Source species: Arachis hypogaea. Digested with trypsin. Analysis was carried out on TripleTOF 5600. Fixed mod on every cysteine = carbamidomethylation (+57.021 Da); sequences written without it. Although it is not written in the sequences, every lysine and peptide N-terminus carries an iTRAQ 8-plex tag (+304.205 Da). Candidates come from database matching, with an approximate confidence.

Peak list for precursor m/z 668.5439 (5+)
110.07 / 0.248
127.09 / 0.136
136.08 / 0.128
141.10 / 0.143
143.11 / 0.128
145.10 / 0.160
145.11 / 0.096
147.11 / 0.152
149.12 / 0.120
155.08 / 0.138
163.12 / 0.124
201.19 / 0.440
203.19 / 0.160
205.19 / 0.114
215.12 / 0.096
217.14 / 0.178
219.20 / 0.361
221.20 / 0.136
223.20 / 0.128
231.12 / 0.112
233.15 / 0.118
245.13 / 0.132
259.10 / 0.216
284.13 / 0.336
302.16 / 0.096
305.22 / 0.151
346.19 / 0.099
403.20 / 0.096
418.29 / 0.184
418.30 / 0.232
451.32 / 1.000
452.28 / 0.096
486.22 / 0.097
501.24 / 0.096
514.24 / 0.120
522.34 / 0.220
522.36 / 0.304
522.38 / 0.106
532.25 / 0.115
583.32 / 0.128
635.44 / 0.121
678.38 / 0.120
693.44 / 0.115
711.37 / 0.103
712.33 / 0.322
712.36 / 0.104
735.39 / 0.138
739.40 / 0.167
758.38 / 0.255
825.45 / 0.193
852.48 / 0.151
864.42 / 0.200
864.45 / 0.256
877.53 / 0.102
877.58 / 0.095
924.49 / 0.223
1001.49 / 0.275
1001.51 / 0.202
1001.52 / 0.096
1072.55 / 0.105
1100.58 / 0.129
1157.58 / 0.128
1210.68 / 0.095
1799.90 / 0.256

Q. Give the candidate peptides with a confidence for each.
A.
* LMEGEHVGPFNLGNPGEFTMLELAK (99%)

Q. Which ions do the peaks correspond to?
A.
| m/z | ion |
|---|---|
| 451.32 | y1 |
| 522.36 | y2 |
| 635.44 | y3 |
| 877.58 | y5 |
| 418.30 | b1 |
| 678.38 | b3 |
| 735.39 | b4 |
| 864.45 | b5 |
| 1001.51 | b6 |
| 1100.58 | b7 |
| 1157.58 | b8 |
| 758.38 | b11²⁺ |
| 1799.90 | b14 |
| 284.13 | internal PGE |
| 532.25 | internal PGEFT |
| 110.07 | Imm-H |

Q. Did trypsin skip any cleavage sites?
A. No missed sites.

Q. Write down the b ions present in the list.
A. b1, b3, b4, b5, b6, b7, b8, b11 and b14.